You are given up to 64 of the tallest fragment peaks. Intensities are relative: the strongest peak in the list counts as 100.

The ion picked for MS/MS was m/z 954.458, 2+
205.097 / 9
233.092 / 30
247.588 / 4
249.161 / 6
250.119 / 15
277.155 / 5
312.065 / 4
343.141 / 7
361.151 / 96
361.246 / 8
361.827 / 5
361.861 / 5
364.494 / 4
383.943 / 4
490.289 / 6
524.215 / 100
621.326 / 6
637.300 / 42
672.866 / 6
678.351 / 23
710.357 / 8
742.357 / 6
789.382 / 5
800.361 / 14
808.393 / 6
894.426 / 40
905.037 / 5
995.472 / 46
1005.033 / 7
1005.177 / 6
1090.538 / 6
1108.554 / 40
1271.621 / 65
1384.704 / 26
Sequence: (fo)-GFQYLYLTSEGMETLK
Confidence: good
Intensity explained: 87% | Bonds covered: 11 of 15 | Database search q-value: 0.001 | From protein: Acetyl-CoA carboxylase (ACC1, Q00955) | Residues: 1652-1667 | Species: Saccharomyces cerevisiae | Precursor neutral mass: 1906.901 Da
Labelled peaks: 524.215 is b4; 361.151 is b3; 1271.621 is y11; 995.472 is y9; 637.300 is b5; 1108.554 is y10; 894.426 is y8; 233.092 is b2; 1384.704 is y12; 678.351 is y6; 800.361 is b6; 205.097 is a2; 361.246 is y3; 343.141 is b3-H2O; 249.161 is YL-CO internal; 490.289 is y4; 621.326 is y5; 1090.538 is y10-H2O; 789.382 is y7-H2O; 277.155 is YL internal

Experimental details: The material is from Saccharomyces cerevisiae. Sample conditions: material: affinity pull-down eluate. Cleavage enzyme: trypsin. Acquisition instrument: Orbitrap Fusion Lumos. Note that fragments of known charge are reported as if singly charged.